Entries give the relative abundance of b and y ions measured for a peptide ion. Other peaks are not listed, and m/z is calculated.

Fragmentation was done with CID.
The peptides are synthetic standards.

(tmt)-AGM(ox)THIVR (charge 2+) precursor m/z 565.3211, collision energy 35
    (175.119,41) <y1>
    (274.187,15) <y2>
    (301.207,22) <b1>
    (358.229,20) <b2>
    (372.189,40) <b5^2+>
    (387.271,9) <y3>
    (415.221,26) <y7^2+>
    (428.731,35) <b6^2+>
    (478.265,64) <b7^2+>
    (505.264,11) <b3>
    (524.330,100) <y4>
    (606.312,9) <b4>
    (625.378,26) <y5>
    (743.371,19) <b5>
    (772.413,11) <y6>
    (829.435,21) <y7>
    (856.455,25) <b6>
    (955.523,72) <b7>

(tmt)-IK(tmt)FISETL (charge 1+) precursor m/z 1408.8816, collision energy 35
    (700.512,51) <b2>
    (847.581,64) <b3>
    (960.665,73) <b4>
    (1047.697,32) <b5>
    (1066.635,49) <y7>
    (1176.739,100) <b6>
    (1277.787,60) <b7>

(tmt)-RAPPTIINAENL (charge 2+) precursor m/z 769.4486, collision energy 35
    (386.271,5) <b1>
    (433.276,3) <b6^2+>
    (457.308,5) <b2>
    (489.819,5) <b7^2+>
    (546.840,14) <b8^2+>
    (560.267,1) <y5>
    (582.359,16) <b9^2+>
    (646.880,52) <b10^2+>
    (673.352,1) <y6>
    (703.901,100) <b11^2+>
    (752.462,5) <b5>
    (865.546,8) <b6>
    (978.630,11) <b7>
    (1081.589,9) <y10>
    (1092.673,4) <b8>
    (1152.626,2) <y11>
    (1163.710,4) <b9>
    (1292.752,5) <b10>

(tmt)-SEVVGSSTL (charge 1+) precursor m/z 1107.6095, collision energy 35
    (317.202,3) <b1>
    (446.245,59) <b2>
    (545.313,86) <b3>
    (563.304,2) <y6>
    (644.382,100) <b4>
    (662.372,2) <y7>
    (701.403,53) <b5>
    (788.435,68) <b6>
    (791.415,1) <y8>
    (875.467,57) <b7>
    (976.515,57) <b8>

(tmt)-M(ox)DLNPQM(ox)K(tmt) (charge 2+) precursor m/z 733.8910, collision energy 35
    (492.233,50) <b2>
    (719.360,50) <b4>
    (748.422,100) <y4>
    (975.549,100) <y6>

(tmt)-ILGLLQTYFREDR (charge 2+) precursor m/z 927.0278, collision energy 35
    (290.146,2) <y2>
    (343.254,7) <b1>
    (456.338,6) <b2>
    (513.360,7) <b3>
    (557.767,1) <y8^2+>
    (626.444,7) <b4>
    (699.362,1) <y11^2+>
    (717.937,3) <b10^2+>
    (739.528,7) <b5>
    (755.904,2) <y12^2+>
    (782.458,3) <b11^2+>
    (839.972,100) <b12^2+>
    (867.586,8) <b6>
    (885.421,2) <y6>
    (968.634,4) <b7>
    (1114.528,2) <y8>
    (1131.698,2) <b8>
    (1278.766,2) <b9>
    (1434.867,2) <b10>
    (1563.910,6) <b11>
    (1678.937,21) <b12>

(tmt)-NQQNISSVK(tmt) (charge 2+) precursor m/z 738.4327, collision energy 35
    (325.208,3) <y4^2+>
    (344.213,27) <b1>
    (376.276,95) <y1>
    (438.771,2) <y6^2+>
    (472.272,31) <b2>
    (475.344,21) <y2>
    (502.801,5) <y7^2+>
    (562.376,37) <y3>
    (566.830,6) <y8^2+>
    (600.330,34) <b3>
    (649.408,100) <y4>
    (714.373,87) <b4>
    (762.492,32) <y5>
    (827.457,56) <b5>
    (876.535,48) <y6>
    (914.489,31) <b6>
    (1001.521,27) <b7>
    (1004.594,31) <y7>
    (1100.590,39) <b8>
    (1132.652,19) <y8>

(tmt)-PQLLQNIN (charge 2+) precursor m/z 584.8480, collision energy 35
    (246.145,12) <y2>
    (360.188,37) <y3>
    (455.282,62) <b2>
    (488.246,50) <y4>
    (568.366,100) <b3>
    (601.330,12) <y5>
    (681.450,75) <b4>
    (714.414,25) <y6>
    (809.508,75) <b5>
    (923.551,100) <b6>
    (1036.635,25) <b7>

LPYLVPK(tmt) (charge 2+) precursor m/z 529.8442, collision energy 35
    (211.144,1) <b2>
    (343.244,2) <y4^2+>
    (374.207,8) <b3>
    (376.276,7) <y1>
    (424.776,2) <y5^2+>
    (473.328,100) <y2>
    (487.292,11) <b4>
    (572.397,13) <y3>
    (586.360,47) <b5>
    (685.481,5) <y4>
    (848.544,4) <y5>

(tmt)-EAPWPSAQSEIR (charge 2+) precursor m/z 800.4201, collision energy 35
    (288.203,16) <y2>
    (359.213,47) <b1>
    (430.250,46) <b2>
    (444.233,3) <y8^2+>
    (504.278,3) <y4>
    (527.303,5) <b3>
    (537.272,2) <y9^2+>
    (585.799,1) <y10^2+>
    (621.317,3) <y11^2+>
    (632.336,3) <y5>
    (703.373,5) <y6>
    (713.382,45) <b4>
    (790.405,7) <y7>
    (887.458,46) <y8>
    (897.467,4) <b6>
    (968.504,6) <b7>
    (1073.537,7) <y9>
    (1096.562,6) <b8>
    (1170.590,100) <y10>
    (1183.594,3) <b9>
    (1241.627,38) <y11>
    (1312.637,25) <b10>
    (1425.721,10) <b11>

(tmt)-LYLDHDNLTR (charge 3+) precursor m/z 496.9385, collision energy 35
    (175.119,15) <y1>
    (252.150,3) <y4^2+>
    (276.167,6) <y2>
    (309.664,2) <y5^2+>
    (343.254,11) <b1>
    (378.193,81) <y6^2+>
    (389.251,13) <y3>
    (435.707,11) <y7^2+>
    (436.247,63) <b5^2+>
    (492.249,13) <y8^2+>
    (503.294,39) <y4>
    (506.318,18) <b2>
    (550.782,38) <b7^2+>
    (573.781,32) <y9^2+>
    (607.324,13) <b8^2+>
    (618.321,86) <y5>
    (619.402,47) <b3>
    (657.848,8) <b9^2+>
    (734.429,100) <b4>
    (755.379,12) <y6>
    (870.406,5) <y7>
    (871.488,3) <b5>

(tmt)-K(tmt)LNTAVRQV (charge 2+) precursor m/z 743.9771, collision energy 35
    (402.246,7) <y3>
    (458.305,11) <b4^2+>
    (493.824,40) <b5^2+>
    (501.314,5) <y4>
    (543.358,30) <b6^2+>
    (572.352,9) <y5>
    (587.428,31) <b1>
    (621.408,100) <b7^2+>
    (673.399,16) <y6>
    (685.438,77) <b8^2+>
    (700.512,14) <b2>
    (787.442,13) <y7>
    (814.555,13) <b3>
    (900.526,32) <y8>
    (915.603,8) <b4>
    (986.640,17) <b5>
    (1085.708,22) <b6>
    (1241.809,1) <b7>

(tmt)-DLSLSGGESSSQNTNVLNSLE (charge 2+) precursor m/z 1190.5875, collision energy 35
    (345.197,15) <b1>
    (458.281,15) <b2>
    (462.219,11) <y4>
    (545.313,11) <b3>
    (575.304,15) <y5>
    (658.397,33) <b4>
    (674.372,9) <y6>
    (745.429,30) <b5>
    (788.415,17) <y7>
    (802.451,19) <b6>
    (859.472,19) <b7>
    (889.463,11) <y8>
    (988.515,81) <b8>
    (1003.505,28) <y9>
    (1075.547,56) <b9>
    (1131.564,24) <y10>
    (1162.579,100) <b10>
    (1218.596,19) <y11>
    (1249.611,20) <b11>
    (1305.628,15) <y12>
    (1377.670,46) <b12>
    (1392.660,35) <y13>
    (1491.712,20) <b13>
    (1521.703,6) <y14>
    (1578.724,9) <y15>
    (1592.760,26) <b14>
    (1635.746,17) <y16>
    (1706.803,15) <b15>
    (1722.778,22) <y17>
    (1805.871,41) <b16>
    (1835.862,2) <y18>
    (1918.956,28) <b17>
    (1922.894,9) <y19>